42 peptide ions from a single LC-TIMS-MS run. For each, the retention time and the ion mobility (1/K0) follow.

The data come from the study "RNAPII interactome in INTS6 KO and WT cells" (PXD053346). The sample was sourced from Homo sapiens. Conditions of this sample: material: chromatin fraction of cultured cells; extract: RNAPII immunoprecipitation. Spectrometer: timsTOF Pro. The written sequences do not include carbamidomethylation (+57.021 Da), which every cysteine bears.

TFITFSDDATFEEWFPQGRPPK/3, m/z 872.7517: 40.7 min, 1/K0 0.964
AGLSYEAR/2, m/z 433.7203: 12.3 min, 1/K0 0.769
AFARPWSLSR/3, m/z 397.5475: 21.0 min, 1/K0 0.712
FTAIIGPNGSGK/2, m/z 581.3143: 20.3 min, 1/K0 0.856
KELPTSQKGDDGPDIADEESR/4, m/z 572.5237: 12.4 min, 1/K0 0.764
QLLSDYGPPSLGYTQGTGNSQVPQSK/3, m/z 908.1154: 28.8 min, 1/K0 0.981
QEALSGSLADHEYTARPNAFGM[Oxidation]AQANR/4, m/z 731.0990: 20.2 min, 1/K0 0.931
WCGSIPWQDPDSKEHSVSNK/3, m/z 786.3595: 21.1 min, 1/K0 0.885
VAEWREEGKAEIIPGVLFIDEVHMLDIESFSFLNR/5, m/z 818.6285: 42.8 min, 1/K0 1.048
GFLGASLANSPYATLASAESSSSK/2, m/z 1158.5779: 35.7 min, 1/K0 1.232
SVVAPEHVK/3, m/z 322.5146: 8.2 min, 1/K0 0.686
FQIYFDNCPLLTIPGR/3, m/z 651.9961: 42.4 min, 1/K0 0.846
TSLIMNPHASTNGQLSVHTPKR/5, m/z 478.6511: 16.4 min, 1/K0 0.788
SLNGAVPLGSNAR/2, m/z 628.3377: 18.0 min, 1/K0 0.907
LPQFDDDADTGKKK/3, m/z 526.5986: 12.7 min, 1/K0 0.778
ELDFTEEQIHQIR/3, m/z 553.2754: 23.8 min, 1/K0 0.850
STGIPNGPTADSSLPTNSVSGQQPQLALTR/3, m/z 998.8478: 28.6 min, 1/K0 1.015
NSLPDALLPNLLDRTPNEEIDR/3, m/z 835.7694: 37.6 min, 1/K0 0.930
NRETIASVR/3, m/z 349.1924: 8.4 min, 1/K0 0.713
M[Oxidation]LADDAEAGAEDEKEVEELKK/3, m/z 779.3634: 18.7 min, 1/K0 0.988
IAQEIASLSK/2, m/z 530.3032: 18.1 min, 1/K0 0.851
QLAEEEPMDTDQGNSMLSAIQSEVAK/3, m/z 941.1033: 36.3 min, 1/K0 0.988
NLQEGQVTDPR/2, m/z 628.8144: 12.1 min, 1/K0 0.918
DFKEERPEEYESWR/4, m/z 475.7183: 18.8 min, 1/K0 0.776
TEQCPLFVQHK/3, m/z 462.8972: 15.7 min, 1/K0 0.745
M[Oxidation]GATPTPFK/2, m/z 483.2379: 14.4 min, 1/K0 0.768
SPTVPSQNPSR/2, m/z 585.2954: 9.2 min, 1/K0 0.837
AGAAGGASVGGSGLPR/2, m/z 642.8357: 14.0 min, 1/K0 0.915
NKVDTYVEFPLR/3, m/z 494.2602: 26.1 min, 1/K0 0.776
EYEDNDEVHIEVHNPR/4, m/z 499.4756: 15.2 min, 1/K0 0.798
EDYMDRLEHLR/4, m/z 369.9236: 24.4 min, 1/K0 0.694
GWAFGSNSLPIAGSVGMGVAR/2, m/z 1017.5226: 38.7 min, 1/K0 1.153
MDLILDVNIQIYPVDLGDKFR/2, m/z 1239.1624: 42.7 min, 1/K0 1.382
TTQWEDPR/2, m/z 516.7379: 13.0 min, 1/K0 0.825
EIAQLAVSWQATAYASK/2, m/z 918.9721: 32.6 min, 1/K0 1.099
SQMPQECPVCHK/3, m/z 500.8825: 9.6 min, 1/K0 0.725
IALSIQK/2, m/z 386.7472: 18.2 min, 1/K0 0.731
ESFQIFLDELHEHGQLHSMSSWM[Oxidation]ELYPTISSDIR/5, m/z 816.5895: 41.8 min, 1/K0 1.026
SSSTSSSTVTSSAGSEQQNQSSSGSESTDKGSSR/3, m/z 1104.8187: 7.2 min, 1/K0 1.015
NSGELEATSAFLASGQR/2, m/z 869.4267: 27.4 min, 1/K0 1.054
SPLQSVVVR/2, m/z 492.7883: 19.6 min, 1/K0 0.816
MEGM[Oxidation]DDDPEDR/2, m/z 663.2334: 8.6 min, 1/K0 0.904